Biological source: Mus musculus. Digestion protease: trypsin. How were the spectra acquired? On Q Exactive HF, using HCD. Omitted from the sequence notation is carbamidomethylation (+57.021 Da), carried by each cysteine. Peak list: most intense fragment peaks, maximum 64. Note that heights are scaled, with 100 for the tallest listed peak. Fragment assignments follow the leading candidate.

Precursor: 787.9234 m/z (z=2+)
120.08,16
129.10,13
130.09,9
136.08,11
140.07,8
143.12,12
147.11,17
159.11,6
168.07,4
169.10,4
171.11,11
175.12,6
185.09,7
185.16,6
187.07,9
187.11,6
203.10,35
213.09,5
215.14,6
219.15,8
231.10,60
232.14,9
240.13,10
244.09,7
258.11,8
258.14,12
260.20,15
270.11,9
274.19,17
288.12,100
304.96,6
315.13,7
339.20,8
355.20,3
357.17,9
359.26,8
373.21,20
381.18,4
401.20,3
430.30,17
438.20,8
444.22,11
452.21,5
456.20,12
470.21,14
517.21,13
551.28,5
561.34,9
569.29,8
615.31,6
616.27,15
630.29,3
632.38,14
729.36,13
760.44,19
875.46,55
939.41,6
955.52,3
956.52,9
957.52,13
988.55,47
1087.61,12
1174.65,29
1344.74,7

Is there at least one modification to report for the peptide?
Yes, deamidation on N8.

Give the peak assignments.
y1: 147.11
y2: 260.20
y3: 359.26
y4: 430.30
y5: 561.34
y6: 632.38
y7: 760.44
y8: 875.46
y9: 988.55
y10: 1087.61
y11: 1174.65
y13: 1344.74
b2: 231.10
b3: 288.12
b4: 401.20
y1-H2O: 129.10
y1-NH3: 130.09
b2-H2O: 213.09
b3-H2O: 270.11
b6-H2O: 569.29
a2: 203.10
a4: 373.21
GL-CO internal: 143.12
SV-CO internal: 159.11
SV-H2O internal: 169.10
GL internal: 171.11
EG internal: 187.07
SV internal: 187.11
GLS-H2O internal: 240.13
N(deam)Q internal: 244.09
GLS internal: 258.14
N(deam)QA internal: 315.13
LN(deam)Q internal: 357.17

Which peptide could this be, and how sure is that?
TEGLSVLN(deam)QAMAVIK (99%)